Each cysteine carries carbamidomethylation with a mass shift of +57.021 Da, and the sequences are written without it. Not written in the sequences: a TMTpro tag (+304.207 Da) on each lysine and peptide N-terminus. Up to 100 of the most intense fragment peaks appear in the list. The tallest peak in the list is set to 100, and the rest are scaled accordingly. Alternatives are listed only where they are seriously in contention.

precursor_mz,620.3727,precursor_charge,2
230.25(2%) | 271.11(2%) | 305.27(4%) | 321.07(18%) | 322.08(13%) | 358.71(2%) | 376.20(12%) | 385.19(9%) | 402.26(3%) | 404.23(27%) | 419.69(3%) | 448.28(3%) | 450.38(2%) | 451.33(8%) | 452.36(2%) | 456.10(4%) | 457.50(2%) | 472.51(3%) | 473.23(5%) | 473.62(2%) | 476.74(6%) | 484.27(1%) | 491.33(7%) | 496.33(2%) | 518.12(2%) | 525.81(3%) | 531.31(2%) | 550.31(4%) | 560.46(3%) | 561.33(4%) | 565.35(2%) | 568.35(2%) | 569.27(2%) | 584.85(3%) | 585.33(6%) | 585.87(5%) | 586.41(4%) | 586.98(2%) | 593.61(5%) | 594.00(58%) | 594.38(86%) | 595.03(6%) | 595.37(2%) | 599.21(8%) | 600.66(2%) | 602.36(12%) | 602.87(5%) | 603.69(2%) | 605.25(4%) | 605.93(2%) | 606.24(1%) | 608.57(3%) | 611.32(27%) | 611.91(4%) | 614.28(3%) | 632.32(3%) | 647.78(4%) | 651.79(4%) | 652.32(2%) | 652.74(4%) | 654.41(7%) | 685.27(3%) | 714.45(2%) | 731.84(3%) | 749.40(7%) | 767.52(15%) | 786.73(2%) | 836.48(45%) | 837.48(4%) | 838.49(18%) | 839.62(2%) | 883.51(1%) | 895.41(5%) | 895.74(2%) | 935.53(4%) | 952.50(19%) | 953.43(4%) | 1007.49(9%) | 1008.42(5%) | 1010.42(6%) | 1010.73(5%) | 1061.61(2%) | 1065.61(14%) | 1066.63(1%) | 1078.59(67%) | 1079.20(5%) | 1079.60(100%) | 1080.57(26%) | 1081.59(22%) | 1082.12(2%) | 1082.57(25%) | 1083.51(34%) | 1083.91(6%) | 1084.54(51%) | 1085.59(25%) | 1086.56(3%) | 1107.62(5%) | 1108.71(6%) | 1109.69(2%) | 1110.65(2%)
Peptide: VSYLAGGLR
Probability: 0.80
Lower-ranked matches: VSYIAGGLR (0.20)
Mass alone cannot separate the I and L versions.
Explained peaks for the first candidate:
a1	376.20
y4-17	385.19
y4	402.26
b1	404.23
b2	491.33
y6-18	568.35
parent-18(2+)	611.32
b3	654.41
b4	767.52
y8	836.48
y8+i	837.48
b5	838.49
b5+i	839.62
b7	952.50
b7+i	953.43
b8	1065.61
b8+i	1066.63

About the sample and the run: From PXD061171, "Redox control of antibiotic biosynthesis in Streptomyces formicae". The sample was sourced from Streptomyces formicae. The sample: material: whole-cell biomass; medium: SFM agar; time: 5 days growth. The enzyme used for digestion was trypsin. Fragmentation: CID; instrument: Orbitrap Eclipse. Expect fragment mass errors of up to 0.5 m/z.